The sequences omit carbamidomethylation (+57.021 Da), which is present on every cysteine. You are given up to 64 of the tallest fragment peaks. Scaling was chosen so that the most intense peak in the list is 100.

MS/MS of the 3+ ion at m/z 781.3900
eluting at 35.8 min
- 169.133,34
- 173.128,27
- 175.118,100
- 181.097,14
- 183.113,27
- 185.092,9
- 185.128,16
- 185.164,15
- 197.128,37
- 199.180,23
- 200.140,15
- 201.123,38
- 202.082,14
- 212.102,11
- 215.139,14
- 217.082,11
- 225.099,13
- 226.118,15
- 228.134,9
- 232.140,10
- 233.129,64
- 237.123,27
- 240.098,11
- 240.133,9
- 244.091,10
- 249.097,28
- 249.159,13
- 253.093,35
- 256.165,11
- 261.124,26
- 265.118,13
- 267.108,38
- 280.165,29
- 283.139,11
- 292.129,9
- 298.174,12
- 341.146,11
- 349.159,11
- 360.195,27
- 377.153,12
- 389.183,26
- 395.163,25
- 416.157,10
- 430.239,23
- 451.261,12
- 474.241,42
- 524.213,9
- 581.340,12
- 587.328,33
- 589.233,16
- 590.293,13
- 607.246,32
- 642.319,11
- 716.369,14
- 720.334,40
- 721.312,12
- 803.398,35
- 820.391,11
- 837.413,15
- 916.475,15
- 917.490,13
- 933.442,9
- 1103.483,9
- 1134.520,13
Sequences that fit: {"EHQETIVPVTYQ(+0.98)LSELNQGR": "95%"}
Modified residues: deamidation on Q12; Chemical formula: C101H160N28O36; Organism: Homo sapiens; Neutral mass: 2341.148 Da
Annotated peaks:
175.118 → y1
232.140 → y2
249.097 → b2-H2O
267.108 → b2
280.165 → int(PVT-H2O)
298.174 → int(PVT)
360.195 → y3
377.153 → b3-H2O
395.163 → b3
474.241 → y4
524.213 → b4
587.328 → y5
607.246 → b5-H2O
716.369 → y6
720.334 → b6-H2O
721.312 → b6-NH3
803.398 → y7
820.391 → b7-NH3
837.413 → b7
916.475 → y8

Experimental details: The sample comes from Homo sapiens. Sample conditions: material: urinary exosomes. Digestion of the proteins employed trypsin. The fragments were produced by HCD.